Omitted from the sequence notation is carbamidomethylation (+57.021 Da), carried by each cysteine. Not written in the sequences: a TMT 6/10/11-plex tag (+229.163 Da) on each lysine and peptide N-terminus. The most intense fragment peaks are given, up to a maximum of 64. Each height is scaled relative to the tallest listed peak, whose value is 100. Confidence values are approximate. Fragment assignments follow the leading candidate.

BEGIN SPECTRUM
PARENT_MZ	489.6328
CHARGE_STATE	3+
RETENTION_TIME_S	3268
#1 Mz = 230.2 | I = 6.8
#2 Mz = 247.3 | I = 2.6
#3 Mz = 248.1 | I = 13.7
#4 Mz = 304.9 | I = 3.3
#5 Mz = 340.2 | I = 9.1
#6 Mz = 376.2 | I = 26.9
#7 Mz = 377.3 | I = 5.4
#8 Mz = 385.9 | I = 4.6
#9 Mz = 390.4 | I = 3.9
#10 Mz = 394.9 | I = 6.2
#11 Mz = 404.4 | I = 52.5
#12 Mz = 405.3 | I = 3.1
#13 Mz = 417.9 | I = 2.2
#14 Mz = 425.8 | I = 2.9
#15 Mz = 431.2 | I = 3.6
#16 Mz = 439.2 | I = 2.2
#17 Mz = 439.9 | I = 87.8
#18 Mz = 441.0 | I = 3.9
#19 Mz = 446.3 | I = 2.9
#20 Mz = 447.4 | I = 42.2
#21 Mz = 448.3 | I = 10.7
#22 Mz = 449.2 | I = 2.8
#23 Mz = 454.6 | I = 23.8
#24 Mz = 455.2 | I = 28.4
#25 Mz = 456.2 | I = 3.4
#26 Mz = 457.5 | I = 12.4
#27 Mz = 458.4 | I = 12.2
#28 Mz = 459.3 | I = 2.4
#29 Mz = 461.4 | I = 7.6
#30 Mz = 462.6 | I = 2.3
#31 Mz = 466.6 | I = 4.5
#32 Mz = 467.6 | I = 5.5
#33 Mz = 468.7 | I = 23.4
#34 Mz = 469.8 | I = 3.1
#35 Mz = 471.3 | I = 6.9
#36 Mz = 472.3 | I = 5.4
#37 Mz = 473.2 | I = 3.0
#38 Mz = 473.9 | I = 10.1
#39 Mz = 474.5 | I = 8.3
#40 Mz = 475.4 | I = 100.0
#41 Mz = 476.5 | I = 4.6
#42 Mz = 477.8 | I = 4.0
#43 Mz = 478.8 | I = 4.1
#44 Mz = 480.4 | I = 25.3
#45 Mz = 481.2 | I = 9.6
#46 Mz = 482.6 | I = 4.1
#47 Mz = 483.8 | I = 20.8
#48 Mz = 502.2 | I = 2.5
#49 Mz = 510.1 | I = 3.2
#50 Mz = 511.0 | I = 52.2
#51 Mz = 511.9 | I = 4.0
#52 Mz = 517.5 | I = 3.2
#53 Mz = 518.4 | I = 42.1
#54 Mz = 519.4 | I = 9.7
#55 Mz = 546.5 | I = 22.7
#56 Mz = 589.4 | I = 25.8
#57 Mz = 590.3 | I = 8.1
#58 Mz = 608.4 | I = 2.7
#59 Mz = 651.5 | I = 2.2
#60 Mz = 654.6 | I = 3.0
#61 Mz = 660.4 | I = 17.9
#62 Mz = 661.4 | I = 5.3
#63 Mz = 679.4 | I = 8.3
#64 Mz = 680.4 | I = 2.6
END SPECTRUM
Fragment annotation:
y1 +K: 376.2
y2 +A: 447.4
y3 +A: 518.4
y4 +A: 589.4
y5 +A: 660.4
b2 +IH: 480.4
b3 +Q: 608.4
b4 +A: 679.4
b4 2+: 340.2
b5 2+ +Q: 404.4
b6 2+ +A: 439.9
b7 2+ +A: 475.4
b8 2+ +A: 511.0
b9 2+ +A: 546.5
precursor-H2O 3+: 483.8
y1 iso1: 377.3
y2 iso1: 448.3
b2 iso1: 481.2
y3 iso1: 519.4
b4 iso1: 680.4
Hits:
- IHQAQAAAAK 0.99
Mods: only the fixed ones
Monoisotopic mass: 1465.8771 Da
Error: -0.4 ppm
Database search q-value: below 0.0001
From protein: Nuclear factor related to kappa-B-binding protein (NFRKB, Q6P4R8)
Residues: 662-671
Order not fixed by the main ion series: I1-H2

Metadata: The sample originates from Homo sapiens. Cleaved with trypsin. Fragment spectra were generated by CID and measured on Orbitrap Fusion. Fragment m/z values are accurate only to about 0.5.